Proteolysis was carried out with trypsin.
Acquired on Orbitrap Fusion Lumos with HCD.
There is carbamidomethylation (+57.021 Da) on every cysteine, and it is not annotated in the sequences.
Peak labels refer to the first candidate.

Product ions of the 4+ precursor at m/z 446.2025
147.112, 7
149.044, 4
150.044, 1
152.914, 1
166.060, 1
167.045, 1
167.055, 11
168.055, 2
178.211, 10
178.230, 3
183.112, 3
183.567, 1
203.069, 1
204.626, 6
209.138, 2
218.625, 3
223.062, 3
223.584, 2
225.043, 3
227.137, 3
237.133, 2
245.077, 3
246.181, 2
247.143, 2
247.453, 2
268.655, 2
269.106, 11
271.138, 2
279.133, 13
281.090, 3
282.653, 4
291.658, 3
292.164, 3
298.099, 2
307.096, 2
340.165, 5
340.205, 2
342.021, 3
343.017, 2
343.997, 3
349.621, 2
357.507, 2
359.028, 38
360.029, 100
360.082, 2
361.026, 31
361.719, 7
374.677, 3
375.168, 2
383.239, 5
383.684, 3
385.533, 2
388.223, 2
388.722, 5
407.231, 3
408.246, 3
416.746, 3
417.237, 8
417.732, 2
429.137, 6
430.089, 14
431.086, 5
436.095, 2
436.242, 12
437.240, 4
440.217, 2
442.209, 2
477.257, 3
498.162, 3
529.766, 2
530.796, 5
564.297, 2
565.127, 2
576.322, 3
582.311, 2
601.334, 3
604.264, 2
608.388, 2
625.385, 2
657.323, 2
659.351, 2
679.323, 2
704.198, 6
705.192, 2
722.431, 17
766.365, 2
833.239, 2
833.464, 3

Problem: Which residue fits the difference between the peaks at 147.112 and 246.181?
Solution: The gap is 99.069, which matches valine (V), residue mass 99.068.

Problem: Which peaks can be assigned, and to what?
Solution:
  147.112 y1
  246.181 y2
  383.239 y3
  625.385 y4
  722.431 y5
  361.719 y5++
  269.106 b2
  429.137 b3
  704.198 b5
  833.239 b6
  833.464 y6-NH3
  417.237 y6-NH3++
  530.796 y8-H2O++

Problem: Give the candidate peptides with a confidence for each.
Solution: MHCCDEVQPK[GG]HVK
Posterior probability: 99%

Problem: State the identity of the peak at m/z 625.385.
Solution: The ion observed at m/z 625.385 is y4. It represents the last 4 residues (KHVK), charge 1+.

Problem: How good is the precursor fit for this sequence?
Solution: The calculated m/z equals 446.2025; accordingly, the error equals +0.1 ppm.

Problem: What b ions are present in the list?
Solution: b2, b3, b5 and b6.